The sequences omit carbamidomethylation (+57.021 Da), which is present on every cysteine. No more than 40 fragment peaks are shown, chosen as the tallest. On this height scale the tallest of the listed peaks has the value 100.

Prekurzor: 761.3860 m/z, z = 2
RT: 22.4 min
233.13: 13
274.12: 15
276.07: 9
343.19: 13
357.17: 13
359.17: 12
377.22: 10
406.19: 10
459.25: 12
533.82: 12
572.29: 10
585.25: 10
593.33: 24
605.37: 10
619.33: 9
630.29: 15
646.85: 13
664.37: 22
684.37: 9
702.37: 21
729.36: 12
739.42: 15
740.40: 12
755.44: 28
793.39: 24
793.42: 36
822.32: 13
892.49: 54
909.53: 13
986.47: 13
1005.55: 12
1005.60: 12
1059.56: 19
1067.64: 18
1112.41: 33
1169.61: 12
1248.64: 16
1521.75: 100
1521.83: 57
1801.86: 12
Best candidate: LCDQLVEAGTFIR
Reliability: 99%
Error: -5.4 ppm; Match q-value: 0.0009; Precursor neutral mass: 1520.757 Da
Peak labels: {"274.12": "b2", "593.33": "y5", "630.29": "b5", "664.37": "y6", "729.36": "b6", "793.42": "y7", "892.49": "y8", "986.47": "b9", "1248.64": "y11"}

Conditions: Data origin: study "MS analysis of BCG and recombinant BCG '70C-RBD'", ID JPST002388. Sample details: organism: Mycobacterium bovis BCG; medium: Sauton medium; extract: SDS-PAGE gel band, in-gel trypsin digest. The protein sample was treated with trypsin for digestion. Run on TripleTOF 5600.